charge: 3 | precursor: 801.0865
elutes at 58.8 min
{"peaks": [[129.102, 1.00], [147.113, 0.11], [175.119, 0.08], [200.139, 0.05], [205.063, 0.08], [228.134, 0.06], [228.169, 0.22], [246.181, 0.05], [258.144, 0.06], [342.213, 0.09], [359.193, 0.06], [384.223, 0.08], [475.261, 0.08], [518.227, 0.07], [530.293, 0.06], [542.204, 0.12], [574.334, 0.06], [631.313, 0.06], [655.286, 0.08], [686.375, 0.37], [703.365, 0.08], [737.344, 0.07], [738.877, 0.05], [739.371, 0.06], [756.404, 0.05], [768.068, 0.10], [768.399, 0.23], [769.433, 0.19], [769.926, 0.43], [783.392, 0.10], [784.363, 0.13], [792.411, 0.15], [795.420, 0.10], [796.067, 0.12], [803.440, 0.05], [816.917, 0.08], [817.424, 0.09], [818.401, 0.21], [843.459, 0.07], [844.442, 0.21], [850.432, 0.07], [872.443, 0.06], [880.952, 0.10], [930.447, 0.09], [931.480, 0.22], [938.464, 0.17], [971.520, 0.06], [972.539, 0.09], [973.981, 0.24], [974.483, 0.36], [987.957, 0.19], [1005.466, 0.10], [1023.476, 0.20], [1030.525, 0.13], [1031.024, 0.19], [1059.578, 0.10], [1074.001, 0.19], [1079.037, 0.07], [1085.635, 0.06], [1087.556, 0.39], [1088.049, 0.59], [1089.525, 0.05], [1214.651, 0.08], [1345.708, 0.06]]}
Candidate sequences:
#1 VKNLADQGVMSAQKLDEVTAQR | almost certain
Chemical formula: C100H173N31O35S
Precursor error: -2.3 ppm
Share of listed intensity explained: 44%
Bond coverage: 15 of 21
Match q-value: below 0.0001
Matched peaks:
mz,ion
175.119,y1
475.261,y4
574.334,y5
818.401,y7
931.480,y8
1059.578,y9
530.293,y9^2
1345.708,y12
738.877,y13^2
816.917,y15^2
880.952,y16^2
938.464,y17^2
973.981,y18^2
1030.525,y19^2
1087.556,y20^2
768.068,y21^3
228.169,b2
342.213,b3
872.443,y16-NH3^2
1079.037,y20-NH3^2
795.420,precursor-NH3^3
768.399,y21^3 isotope
817.424,y15^2 isotope
974.483,y18^2 isotope
1031.024,y19^2 isotope
1088.049,y20^2 isotope

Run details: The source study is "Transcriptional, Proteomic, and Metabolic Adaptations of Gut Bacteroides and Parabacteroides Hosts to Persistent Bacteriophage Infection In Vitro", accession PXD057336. The sample was digested using trypsin. The instrument was Orbitrap Exploris 480, and the fragmentation method was HCD.